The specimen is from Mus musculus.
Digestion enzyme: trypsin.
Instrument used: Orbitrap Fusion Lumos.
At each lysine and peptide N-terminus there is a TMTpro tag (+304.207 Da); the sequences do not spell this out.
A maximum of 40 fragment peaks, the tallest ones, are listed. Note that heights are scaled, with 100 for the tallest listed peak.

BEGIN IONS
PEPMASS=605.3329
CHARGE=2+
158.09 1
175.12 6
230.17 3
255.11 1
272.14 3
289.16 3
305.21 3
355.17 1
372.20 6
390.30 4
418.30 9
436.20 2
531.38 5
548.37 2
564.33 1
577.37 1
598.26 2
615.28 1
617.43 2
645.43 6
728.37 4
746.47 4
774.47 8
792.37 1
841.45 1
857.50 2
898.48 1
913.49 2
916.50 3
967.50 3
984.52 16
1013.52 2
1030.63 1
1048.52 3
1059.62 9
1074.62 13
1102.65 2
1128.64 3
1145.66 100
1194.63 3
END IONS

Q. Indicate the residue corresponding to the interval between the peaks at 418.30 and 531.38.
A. A gap of 113.08 fits leucine or isoleucine (L/I), residue mass 113.08.

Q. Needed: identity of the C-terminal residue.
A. Arginine, i.e. R.

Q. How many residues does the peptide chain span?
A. The peptide is 7 residues long.

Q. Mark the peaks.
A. 175.12 y1 | 289.16 y2 | 436.20 y3 | 792.37 y6 | 418.30 b1 | 531.38 b2 | 645.43 b3 | 774.47 b4 | 158.09 y1-NH3 | 272.14 y2-NH3 | 372.20 y3-CH4SO | 615.28 y5-CH4SO | 728.37 y6-CH4SO | 857.50 b5-CH4SO | 390.30 a1 | 617.43 a3 | 746.47 a4 | 305.21 tag ion

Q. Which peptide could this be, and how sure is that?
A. LLNEM(ox)NR
Conf.: very strong